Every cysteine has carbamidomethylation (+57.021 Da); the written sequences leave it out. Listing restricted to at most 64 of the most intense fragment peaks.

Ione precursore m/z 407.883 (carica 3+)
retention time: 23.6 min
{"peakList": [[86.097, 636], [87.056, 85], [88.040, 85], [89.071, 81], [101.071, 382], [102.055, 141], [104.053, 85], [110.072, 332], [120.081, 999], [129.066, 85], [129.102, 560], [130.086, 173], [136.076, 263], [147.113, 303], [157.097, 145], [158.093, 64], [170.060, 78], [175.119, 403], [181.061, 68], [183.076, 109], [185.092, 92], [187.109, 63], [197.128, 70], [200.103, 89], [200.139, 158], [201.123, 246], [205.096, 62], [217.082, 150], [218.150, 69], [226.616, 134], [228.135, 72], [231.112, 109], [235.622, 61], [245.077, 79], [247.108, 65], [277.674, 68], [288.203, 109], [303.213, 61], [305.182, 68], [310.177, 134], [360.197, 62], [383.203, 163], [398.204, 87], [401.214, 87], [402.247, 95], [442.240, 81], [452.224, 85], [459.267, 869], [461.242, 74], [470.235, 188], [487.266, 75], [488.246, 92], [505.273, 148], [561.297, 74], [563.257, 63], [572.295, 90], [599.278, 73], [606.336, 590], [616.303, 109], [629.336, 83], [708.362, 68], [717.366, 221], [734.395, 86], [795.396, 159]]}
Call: KGNTSQFGNLR, probability 0.99
Formula: C51H84N18O17
Intensity explained: 53%
Backbone bonds with an ion: 7 of 10
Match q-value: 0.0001
Neutral mass: 1220.627 Da
Peaks accounted for: imm L/I (86.097), imm N (87.056), imm Q (101.071), imm F (120.081), y(1)-17 (158.093), y(1) (175.119), int(NL-28) (200.139), int(FG) (205.096), int(NL) (228.135), b(5)-18^2 (235.622), y(2) (288.203), b(4)-18 (383.203), b(4) (401.214), y(3) (402.247), y(4)-17 (442.240), y(4) (459.267), b(5)-18 (470.235), b(5) (488.246), b(6)-17 (599.278), y(5) (606.336), b(6) (616.303), y(6)-17 (717.366), y(6) (734.395)

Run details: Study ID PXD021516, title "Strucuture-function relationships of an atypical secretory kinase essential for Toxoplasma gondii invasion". Sample source (organism): Toxoplasma gondii GT1. Cleaved with trypsin. The instrument in this experiment was Q Exactive Plus.